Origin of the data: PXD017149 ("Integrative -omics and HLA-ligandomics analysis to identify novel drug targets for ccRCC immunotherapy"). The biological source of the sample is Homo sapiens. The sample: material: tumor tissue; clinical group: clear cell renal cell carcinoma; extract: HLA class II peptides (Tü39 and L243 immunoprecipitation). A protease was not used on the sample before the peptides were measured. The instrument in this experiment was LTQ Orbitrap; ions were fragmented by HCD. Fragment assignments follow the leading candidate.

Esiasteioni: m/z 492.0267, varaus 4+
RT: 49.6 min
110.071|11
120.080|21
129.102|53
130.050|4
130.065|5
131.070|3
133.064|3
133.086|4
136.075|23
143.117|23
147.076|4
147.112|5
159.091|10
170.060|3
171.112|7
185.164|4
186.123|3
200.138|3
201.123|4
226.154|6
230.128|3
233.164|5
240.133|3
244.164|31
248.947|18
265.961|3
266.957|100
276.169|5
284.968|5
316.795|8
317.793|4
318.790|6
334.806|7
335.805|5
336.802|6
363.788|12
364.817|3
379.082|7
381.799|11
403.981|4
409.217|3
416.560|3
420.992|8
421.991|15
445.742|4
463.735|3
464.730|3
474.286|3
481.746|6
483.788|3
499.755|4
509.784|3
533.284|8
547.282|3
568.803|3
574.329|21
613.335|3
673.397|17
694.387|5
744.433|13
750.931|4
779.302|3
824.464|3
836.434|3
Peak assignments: 574.33 [y(5)+], 120.08 [imm(F)], 673.40 [y(6)+], 744.43 [y(7)+], 159.09 [imm(W)], 276.17 [b(2)+], 130.05 [y(1)-NH3+], 147.08 [y(1)+], 836.43 [b(7)+]
Peptide call: KFGERAFKAWAVARLSQ
Assignment confidence: 90%
Modified residues: none
Matched intensity: 17%
Source protein: Albumin (ALB, P02768)
Location: 229-245
Precursor neutral mass: 1964.078 Da
Residues the ladder does not order: K1-F2, G3-F7, K8-W10, A13-S16